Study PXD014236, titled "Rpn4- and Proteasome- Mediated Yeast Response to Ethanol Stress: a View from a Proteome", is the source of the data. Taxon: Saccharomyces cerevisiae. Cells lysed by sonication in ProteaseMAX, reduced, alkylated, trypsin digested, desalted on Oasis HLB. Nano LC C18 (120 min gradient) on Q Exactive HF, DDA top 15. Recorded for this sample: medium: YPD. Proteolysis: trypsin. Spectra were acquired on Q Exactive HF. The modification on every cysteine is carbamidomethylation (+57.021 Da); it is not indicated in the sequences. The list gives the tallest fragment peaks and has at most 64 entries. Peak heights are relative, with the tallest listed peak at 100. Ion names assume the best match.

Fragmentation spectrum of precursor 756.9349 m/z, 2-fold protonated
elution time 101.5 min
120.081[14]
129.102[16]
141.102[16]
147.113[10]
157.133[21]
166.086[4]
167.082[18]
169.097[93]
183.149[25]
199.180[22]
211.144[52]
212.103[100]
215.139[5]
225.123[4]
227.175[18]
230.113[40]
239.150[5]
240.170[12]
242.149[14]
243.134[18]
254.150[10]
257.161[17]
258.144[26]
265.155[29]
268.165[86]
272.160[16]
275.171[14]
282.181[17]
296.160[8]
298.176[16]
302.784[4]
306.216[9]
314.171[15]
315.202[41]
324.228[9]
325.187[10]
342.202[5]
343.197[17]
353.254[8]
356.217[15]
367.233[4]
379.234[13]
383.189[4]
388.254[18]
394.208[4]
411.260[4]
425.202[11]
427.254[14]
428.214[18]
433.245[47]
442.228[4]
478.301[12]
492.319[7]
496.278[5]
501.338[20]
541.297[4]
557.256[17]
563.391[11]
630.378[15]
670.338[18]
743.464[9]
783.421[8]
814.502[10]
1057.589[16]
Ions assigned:
129.102,y1-H2O
147.113,y1
212.103,b3-H2O
230.113,b3
254.150,int(SAL-H2O)
257.161,y2-H2O
258.144,y2-NH3
272.160,int(SAL)
275.171,y2
296.160,int(ALE-H2O)
314.171,int(ALE)
315.202,a4
325.187,b4-H2O
342.202,int(LLD)
343.197,b4
356.217,int(LEL)
388.254,y3
427.254,int(ALEL)
428.214,int(LDQA)
442.228,int(QALE)
501.338,y4
630.378,y5
743.464,y6
814.502,y7
1057.589,y9
Leading candidate: ASALLDQALELIQK
ID confidence: 99%
Not ruled out: n/a
Modified residues: none | Molecular formula: C67H117N17O22 | Cleavages seen: 10 of 13 | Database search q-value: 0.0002 | Peptide ends: one end was not made by the enzyme | Order not fixed by the main ion series: A1-A3, D6-Q7